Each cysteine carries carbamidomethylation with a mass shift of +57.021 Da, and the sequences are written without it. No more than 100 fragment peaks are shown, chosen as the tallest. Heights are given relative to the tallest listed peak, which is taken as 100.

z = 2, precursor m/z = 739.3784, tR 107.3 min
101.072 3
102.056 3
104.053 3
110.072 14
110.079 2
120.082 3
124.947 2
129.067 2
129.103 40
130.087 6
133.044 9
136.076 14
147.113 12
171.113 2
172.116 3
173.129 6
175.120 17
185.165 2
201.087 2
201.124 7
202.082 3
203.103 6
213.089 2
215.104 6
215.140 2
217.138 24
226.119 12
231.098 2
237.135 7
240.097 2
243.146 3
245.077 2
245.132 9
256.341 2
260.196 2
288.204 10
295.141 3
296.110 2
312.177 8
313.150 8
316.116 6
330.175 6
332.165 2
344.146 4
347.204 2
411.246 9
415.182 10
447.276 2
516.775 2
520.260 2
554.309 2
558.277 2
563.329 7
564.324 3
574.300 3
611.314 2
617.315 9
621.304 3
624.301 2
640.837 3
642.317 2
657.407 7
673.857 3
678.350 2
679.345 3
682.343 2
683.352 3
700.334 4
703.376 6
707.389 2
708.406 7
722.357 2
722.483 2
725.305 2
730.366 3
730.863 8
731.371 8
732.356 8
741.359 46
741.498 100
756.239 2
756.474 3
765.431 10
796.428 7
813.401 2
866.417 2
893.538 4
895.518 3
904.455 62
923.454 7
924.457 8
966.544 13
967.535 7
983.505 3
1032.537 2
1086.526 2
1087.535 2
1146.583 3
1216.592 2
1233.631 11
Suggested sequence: MLSNKPQ(+0.98)DFQIR (prob. 0.80) or MLSNKPQDFQ(+0.98)IR (prob. 0.20)
Precursor neutral mass: 1476.742 Da
Fragment matches for the leading candidate: [(904.455, "y7"), (217.138, "a2"), (175.120, "y1"), (1233.631, "y10"), (288.204, "y2"), (245.132, "b2"), (617.315, "y10++"), (731.371, "prec-NH3++ iso1"), (730.863, "prec-NH3++"), (563.329, "y4"), (330.175, "internal SNK"), (120.082, "immonium F"), (101.072, "immonium Q"), (1146.583, "y9"), (104.053, "immonium M"), (574.300, "b5"), (730.366, "prec-H2O++"), (673.857, "y11++"), (516.775, "y8++"), (678.350, "y5"), (1216.592, "y10-NH3"), (1032.537, "y8"), (332.165, "b3")]

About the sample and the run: The sample comes from Homo sapiens. Sample details: material: cells; extract: HLA class I bound peptides (immunoprecipitation); fraction: SCX fraction 2. Spectra were acquired by HCD fragmentation.